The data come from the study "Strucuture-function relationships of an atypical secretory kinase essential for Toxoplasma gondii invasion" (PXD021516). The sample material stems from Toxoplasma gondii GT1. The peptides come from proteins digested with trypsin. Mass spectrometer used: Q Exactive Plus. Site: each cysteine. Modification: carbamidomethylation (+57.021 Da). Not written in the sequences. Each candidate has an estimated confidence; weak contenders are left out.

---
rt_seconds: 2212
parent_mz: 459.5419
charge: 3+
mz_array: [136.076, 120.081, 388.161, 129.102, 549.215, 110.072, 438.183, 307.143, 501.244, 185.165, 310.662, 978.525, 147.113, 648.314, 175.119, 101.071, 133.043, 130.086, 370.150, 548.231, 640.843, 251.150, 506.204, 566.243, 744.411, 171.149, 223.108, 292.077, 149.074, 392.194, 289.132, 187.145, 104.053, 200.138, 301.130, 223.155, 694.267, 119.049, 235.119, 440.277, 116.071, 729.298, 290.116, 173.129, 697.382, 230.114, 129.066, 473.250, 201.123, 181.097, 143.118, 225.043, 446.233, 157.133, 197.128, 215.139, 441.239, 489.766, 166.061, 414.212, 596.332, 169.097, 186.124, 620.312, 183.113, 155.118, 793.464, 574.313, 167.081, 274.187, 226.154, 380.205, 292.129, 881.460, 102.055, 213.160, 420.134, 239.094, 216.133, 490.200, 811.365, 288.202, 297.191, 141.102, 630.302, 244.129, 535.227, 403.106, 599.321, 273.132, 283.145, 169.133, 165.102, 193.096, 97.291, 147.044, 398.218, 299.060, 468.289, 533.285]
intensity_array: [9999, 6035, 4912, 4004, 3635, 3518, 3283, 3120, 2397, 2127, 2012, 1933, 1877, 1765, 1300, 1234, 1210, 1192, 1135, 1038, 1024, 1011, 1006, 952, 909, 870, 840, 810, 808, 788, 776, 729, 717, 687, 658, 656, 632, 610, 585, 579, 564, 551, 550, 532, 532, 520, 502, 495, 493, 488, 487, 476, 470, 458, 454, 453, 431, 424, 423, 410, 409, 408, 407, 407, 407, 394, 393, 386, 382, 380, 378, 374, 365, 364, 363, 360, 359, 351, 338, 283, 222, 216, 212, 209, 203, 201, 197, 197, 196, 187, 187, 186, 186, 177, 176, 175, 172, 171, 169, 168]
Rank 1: SYHIFYQMCK (99%)
Mods: only the fixed ones | Chemical formula: C63H89N15O16S2 | Theoretical neutral mass: 1375.6053 Da | Intensity explained: 64% | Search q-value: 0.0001 | Source protein: Myosin-A (O00934) | Location: 288-297 | Measured neutral mass: 1375.604 Da
Assignments: [(147.113, "y1"), (307.143, "y2"), (438.183, "y3"), (566.243, "y4"), (729.298, "y5"), (388.161, "b3"), (501.244, "b4"), (648.314, "b5"), (129.102, "y1-H2O"), (130.086, "y1-NH3"), (289.132, "y2-H2O"), (290.116, "y2-NH3"), (548.231, "y4-H2O"), (549.215, "y4-NH3"), (370.150, "b3-H2O"), (630.302, "b5-H2O"), (223.108, "a2"), (473.250, "a4"), (223.155, "internal HI-CO"), (251.150, "internal HI"), (273.132, "internal YH-CO"), (292.077, "internal MC"), (292.129, "internal YQ"), (301.130, "internal YH"), (398.218, "internal HIF"), (414.212, "internal YHI"), (420.134, "internal QMC"), (101.071, "immonium Q"), (104.053, "immonium M"), (110.072, "immonium H"), (120.081, "immonium F"), (133.043, "immonium C(cam)"), (136.076, "immonium Y")]